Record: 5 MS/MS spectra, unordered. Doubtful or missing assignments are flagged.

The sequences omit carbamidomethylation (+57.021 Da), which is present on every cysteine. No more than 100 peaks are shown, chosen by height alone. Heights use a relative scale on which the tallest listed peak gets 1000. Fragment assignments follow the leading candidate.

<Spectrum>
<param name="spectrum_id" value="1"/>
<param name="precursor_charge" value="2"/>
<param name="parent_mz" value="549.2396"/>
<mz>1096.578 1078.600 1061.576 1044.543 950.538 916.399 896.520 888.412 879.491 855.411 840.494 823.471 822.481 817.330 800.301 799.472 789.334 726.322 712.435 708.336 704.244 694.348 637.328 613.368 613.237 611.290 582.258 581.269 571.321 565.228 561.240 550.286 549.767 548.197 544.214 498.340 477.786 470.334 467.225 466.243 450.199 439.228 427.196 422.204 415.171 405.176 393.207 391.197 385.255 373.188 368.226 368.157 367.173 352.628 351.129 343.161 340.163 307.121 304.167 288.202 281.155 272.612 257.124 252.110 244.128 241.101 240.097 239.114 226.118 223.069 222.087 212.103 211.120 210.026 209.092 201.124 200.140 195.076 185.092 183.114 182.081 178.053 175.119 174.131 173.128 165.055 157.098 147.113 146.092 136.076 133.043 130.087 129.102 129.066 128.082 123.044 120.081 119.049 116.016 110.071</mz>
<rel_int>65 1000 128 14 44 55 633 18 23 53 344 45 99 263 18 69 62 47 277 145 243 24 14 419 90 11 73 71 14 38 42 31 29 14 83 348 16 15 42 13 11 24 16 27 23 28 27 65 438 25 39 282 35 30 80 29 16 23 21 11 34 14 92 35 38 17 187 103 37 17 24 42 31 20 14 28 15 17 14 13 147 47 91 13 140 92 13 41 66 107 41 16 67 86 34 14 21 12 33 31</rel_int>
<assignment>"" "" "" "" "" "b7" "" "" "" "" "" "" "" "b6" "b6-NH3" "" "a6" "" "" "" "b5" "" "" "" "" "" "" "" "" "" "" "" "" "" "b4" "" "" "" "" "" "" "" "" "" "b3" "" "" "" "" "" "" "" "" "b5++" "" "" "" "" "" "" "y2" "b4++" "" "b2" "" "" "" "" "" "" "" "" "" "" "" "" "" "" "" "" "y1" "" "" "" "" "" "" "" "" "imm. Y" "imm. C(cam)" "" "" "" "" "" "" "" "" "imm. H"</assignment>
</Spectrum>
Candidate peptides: {"HNYECLVY": "uncertain, 60%"}

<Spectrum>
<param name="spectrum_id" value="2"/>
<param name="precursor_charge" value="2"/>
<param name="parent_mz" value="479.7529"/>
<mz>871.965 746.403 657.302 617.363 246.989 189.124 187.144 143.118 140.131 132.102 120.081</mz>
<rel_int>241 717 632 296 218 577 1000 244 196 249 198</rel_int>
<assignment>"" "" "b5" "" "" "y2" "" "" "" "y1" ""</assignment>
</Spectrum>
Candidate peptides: {"HQVEYLGL": "probable, 85%"}
Mods: none; Matched intensity: 32%; Backbone bonds with an ion: 3 of 7; Termini: one end was not made by the enzyme; Order not shown by the fragments: H1-Y5

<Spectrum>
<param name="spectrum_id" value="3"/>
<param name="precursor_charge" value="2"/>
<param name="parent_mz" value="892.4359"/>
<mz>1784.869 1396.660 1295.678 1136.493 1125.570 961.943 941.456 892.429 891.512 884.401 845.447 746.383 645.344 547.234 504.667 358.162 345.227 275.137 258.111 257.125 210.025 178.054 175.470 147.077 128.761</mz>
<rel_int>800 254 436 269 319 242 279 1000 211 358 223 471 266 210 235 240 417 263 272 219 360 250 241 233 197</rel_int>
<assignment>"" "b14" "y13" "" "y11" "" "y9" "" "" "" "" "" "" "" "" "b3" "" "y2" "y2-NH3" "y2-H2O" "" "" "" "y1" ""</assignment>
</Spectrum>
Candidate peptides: {"EDLMGLAIGTHGSNIQQ": "probable, 90%"}
Mods: none; Matched intensity: 30%; Backbone bonds with an ion: 7 of 16; Source protein: RNA-binding protein FXR1 (FXR1, P51114); Residues: 227-243; Termini: one end was not made by the enzyme; Order not shown by the fragments: E1-L3, G5-L6, A7-I8, G9-N14

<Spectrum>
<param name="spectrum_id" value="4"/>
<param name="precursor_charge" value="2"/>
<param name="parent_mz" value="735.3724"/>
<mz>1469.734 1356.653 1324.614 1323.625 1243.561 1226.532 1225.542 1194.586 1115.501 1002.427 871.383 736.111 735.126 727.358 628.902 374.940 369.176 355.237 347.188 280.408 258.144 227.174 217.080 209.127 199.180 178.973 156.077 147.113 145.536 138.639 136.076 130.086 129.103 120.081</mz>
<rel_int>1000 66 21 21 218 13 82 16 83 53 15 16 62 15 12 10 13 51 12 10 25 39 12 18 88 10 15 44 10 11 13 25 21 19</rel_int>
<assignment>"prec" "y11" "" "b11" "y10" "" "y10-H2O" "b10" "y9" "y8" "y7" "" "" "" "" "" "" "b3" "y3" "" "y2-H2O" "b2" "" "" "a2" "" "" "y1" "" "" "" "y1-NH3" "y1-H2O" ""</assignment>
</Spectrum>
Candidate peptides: {"LIQLMEEIMAEK + a sodium ion in place of a proton (+21.982 Da) (site open)": "probable, 90%"}
Source protein: Probable ATP-dependent RNA helicase DDX17 (DDX17, Q92841); Residues: 406-417

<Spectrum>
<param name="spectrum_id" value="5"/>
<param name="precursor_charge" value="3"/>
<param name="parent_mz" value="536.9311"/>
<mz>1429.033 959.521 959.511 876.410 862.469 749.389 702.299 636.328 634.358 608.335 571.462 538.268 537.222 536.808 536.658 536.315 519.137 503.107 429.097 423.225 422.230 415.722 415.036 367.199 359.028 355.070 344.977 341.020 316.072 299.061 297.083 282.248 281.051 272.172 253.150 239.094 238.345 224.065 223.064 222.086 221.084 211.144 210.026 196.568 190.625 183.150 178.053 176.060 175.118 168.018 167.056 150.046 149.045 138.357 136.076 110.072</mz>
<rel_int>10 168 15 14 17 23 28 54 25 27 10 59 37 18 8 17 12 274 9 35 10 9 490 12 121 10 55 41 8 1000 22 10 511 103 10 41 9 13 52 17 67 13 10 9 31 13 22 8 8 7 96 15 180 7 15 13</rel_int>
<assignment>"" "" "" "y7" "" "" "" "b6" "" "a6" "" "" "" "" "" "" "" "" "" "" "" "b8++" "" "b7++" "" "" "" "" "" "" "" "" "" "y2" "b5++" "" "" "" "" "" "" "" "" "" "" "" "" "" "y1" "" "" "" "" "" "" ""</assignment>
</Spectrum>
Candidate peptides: {"GRPPPMPPMNFDPR": "uncertain, 45%"}

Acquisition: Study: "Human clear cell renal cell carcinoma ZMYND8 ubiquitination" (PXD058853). Organism: Homo sapiens. The study asks how the ubiquitin ligase adaptor SPOP modifies ZMYND8 in clear cell renal cell carcinoma and drives mTOR inhibitor resistance. For this dataset, tagged ZMYND8 was co-expressed with ubiquitin and SPOP in 293T cells and immunopurified (anti-HA or anti-Flag) to map ubiquitination sites. Protein cleavage by trypsin. Data acquired on LTQ Orbitrap Elite. Charge deconvolution was applied to those fragments whose charge was readable.